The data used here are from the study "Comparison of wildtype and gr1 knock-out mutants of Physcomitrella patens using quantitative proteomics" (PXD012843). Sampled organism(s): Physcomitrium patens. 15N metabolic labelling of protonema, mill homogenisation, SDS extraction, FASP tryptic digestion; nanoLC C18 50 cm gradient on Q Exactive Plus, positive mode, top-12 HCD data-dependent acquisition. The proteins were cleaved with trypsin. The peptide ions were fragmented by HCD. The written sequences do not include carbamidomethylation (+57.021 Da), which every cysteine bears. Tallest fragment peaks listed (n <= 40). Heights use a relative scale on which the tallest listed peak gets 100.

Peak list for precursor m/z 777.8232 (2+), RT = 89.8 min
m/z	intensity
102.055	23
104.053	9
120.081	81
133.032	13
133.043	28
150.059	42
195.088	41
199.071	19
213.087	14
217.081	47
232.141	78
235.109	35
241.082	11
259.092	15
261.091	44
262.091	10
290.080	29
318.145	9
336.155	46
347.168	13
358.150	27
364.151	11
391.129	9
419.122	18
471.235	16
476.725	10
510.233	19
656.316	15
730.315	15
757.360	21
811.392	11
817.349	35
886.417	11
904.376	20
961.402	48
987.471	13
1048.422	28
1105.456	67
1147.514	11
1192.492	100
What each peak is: {"232.141": "y2+", "347.168": "y3+", "510.233": "y4+", "730.315": "y6+", "817.349": "y7+", "904.376": "y8+", "961.402": "y9+", "1105.456": "y11+", "1192.492": "y12+", "199.071": "b2-NH3+", "235.109": "FS internal", "120.081": "Imm-F"}
Candidate: TNFSGSGSSGYYDGR (almost certain)
Modifications: none; Chemical formula: C65H91N19O26; Theoretical neutral mass: 1553.6383 Da; Cleavages seen: 9 of 14; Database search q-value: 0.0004; Measured neutral mass: 1553.632 Da